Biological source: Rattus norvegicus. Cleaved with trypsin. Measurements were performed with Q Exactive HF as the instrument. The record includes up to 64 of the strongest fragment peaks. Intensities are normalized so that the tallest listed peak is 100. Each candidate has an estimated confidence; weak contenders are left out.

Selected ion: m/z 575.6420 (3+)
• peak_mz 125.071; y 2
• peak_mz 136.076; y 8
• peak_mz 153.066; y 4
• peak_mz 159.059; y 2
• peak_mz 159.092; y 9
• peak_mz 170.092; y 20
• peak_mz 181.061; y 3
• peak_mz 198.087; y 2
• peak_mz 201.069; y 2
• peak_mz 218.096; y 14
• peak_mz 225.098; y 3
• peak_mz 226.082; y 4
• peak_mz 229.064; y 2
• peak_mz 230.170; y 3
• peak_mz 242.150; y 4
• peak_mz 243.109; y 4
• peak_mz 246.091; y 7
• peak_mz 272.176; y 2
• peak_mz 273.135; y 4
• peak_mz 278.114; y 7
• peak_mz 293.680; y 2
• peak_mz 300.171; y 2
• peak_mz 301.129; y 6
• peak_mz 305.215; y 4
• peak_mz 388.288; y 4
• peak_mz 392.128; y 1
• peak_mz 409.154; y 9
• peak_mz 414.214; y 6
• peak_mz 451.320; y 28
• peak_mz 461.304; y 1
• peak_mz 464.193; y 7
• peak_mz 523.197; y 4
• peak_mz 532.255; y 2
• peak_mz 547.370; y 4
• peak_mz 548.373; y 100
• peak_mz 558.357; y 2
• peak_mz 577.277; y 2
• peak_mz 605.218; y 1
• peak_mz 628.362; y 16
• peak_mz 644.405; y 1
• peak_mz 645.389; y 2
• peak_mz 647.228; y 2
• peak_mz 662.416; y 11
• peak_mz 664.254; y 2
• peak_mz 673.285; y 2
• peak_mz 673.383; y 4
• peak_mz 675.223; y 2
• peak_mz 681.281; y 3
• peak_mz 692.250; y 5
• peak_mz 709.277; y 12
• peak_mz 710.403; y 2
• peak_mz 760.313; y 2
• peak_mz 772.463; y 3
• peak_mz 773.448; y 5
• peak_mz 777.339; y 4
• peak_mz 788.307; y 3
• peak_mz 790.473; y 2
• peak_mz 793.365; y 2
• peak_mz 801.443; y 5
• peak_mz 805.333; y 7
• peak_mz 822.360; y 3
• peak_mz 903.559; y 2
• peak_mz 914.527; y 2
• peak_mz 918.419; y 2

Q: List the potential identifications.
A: NMYNWLLQNPK(tmtpro)
Match confidence: very high
Next best: none

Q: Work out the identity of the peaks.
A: Y immonium 136.076; W immonium 159.092; a2 218.096; b2-NH3 229.064; internal-LQ 242.150; internal-QN 243.109; b2 246.091; internal-WL-CO 272.176; internal-NW-CO 273.135; internal-YN 278.114; internal-WL 300.171; internal-NW 301.129; whole tag 305.215; b3-NH3 392.128; b3 409.154; internal-NWL 414.214; y1 451.320; internal-YNW 464.193; b4 523.197; y2 548.373; internal-YNWL 577.277; y3-H2O 644.405; y3-NH3 645.389; y3 662.416; a5 681.281; b5-NH3 692.250; b5 709.277; y4-H2O 772.463; y4-NH3 773.448; y4 790.473; b6-NH3 805.333; b6 822.360; y5 903.559; b7-NH3 918.419